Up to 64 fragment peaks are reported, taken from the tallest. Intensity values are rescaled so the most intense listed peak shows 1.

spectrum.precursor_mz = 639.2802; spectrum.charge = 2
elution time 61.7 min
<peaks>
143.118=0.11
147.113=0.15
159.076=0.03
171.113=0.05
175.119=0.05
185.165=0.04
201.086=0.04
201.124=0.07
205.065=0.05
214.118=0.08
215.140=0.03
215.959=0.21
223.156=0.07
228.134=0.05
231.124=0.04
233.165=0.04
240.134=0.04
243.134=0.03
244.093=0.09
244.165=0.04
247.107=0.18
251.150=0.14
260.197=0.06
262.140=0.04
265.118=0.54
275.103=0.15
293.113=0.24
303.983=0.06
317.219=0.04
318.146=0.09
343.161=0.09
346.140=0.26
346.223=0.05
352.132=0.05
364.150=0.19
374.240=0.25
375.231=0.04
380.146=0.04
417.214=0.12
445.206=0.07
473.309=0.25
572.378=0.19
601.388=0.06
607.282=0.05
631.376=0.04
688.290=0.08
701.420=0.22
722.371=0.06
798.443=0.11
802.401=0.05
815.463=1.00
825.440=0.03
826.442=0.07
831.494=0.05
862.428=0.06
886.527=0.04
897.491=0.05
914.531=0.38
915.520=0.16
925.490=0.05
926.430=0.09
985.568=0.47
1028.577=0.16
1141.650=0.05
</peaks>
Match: M[Oxidation]GFGM[Oxidation]AEFLDK
Est. probability: 90%
Calculated monoisotopic mass: 1276.5468 Da
Matched intensity: 7%
Cleavages seen: 5 of 10
Species: Bos taurus
Measured neutral mass: 1276.546 Da
What each peak is:
m/z 147.113: y1
m/z 262.140: y2
m/z 722.371: y6
m/z 926.430: y8
m/z 205.065: b2
m/z 352.132: b3
m/z 862.428: y8-CH4SO
m/z 607.282: precursor-CH4SO 2+
Probably mixed in: EYAVNEVVGGIK (2+), giving y2 260.197, b2 293.113, y3 317.219, b3 364.150, y4 374.240, y5 473.309, y6 572.378, y7 701.420, y8 815.463, y9 914.531, y10 985.568

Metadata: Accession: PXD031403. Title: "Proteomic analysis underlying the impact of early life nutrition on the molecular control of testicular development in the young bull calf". This one is from Bos taurus. For digestion, trypsin was used. Tandem mass spectra were obtained on Q Exactive by means of HCD fragmentation.